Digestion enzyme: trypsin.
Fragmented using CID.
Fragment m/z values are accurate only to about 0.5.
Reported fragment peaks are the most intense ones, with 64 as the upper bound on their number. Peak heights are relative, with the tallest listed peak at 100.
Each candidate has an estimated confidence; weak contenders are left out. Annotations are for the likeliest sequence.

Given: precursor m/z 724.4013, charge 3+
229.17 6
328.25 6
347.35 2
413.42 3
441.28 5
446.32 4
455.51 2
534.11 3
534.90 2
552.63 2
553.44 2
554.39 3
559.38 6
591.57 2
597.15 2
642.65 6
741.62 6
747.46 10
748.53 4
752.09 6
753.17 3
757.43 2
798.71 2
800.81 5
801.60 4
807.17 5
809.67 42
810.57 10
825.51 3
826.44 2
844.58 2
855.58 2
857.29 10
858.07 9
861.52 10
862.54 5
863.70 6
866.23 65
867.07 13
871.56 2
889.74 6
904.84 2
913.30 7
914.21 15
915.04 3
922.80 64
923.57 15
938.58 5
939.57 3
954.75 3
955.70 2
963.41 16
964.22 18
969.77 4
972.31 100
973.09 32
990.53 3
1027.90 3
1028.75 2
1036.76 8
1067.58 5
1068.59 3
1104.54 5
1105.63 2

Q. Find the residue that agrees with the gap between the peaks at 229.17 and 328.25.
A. The gap equals 99.08 and corresponds to valine (V), which has a residue mass of 99.07.

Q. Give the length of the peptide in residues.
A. Residue count: 19.

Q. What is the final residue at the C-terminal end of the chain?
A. Lysine (K).

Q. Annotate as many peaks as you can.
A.
ion	m/z
y3 +LSK	347.35
y4 +V	446.32
y5 +I	559.38
y7 +GM	747.46
y8 +N	861.52
y9 +E	990.53
y10 +N	1104.54
y13++ +RIE	752.09
y14++ +D	809.67
y15++ +I	866.23
y16++ +L	922.80
y17++ +V	972.31
y18++ +E	1036.76
b2 +VE	229.17
b3 +V	328.25
b4 +L	441.28
b5 +I	554.39
b7 +DR	825.51
b8 +I	938.58
b9 +E	1067.58
b10++ +N	591.57
b13++ +ENG	741.62
b14++ +M	807.17
b15++ +I	863.70
b17++ +VL	969.77
y15-H2O++ or y15-NH3++	857.29
y17-H2O++ or y17-NH3++	963.41
y7 isotope	748.53
y8 isotope	862.54
b8 isotope	939.57
b9 isotope	1068.59
y10 isotope	1105.63

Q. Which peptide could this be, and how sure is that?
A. VEVLIDRIENENGMIVLSK, 0.99

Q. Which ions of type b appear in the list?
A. b2, b3, b4, b5, b7, b8, b9, b10, b13, b14, b15 and b17.

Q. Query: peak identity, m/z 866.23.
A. The m/z 866.23 peak is y15++, meaning the last 15 residues (IDRIENENGMIVLSK), charge 2+.

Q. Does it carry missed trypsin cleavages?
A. 1 altogether: after R7.